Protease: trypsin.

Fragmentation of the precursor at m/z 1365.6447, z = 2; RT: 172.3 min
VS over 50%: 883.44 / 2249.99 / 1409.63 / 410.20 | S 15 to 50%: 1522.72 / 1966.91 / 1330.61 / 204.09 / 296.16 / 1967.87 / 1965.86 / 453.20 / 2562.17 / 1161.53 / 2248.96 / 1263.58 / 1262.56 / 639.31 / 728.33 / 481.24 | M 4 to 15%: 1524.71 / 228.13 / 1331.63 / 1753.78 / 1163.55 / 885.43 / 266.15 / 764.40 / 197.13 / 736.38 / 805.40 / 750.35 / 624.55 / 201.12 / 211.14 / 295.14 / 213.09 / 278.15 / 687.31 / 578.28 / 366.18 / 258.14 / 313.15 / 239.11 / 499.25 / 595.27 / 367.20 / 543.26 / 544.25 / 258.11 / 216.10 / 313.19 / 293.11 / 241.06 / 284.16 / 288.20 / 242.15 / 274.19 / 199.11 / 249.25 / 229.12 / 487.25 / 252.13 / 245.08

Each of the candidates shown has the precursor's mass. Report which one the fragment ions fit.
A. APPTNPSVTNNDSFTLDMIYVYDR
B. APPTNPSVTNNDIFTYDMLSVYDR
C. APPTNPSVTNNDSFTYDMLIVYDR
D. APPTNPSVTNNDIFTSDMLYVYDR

The answer is APPTNPSVTNNDIFTYDMLSVYDR, option B.

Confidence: 0.99
Assignments:
199.11  internal PT
201.12  internal VT
216.10  internal TN
229.12  internal DI
266.15  b3
278.15  internal PPT-H2O
284.16  internal PSV
295.14  internal PTN-H2O
296.16  internal PPT
313.15  internal PTN
367.20  b4
410.20  internal PPTN
453.20  y3
481.24  b5
499.25  internal PSVTN
639.31  y5
764.40  b8
883.44  y7
1161.53  y9
1262.56  y10
1409.63  y11
1522.72  y12
1966.91  y16
2249.99  y19
2562.17  y22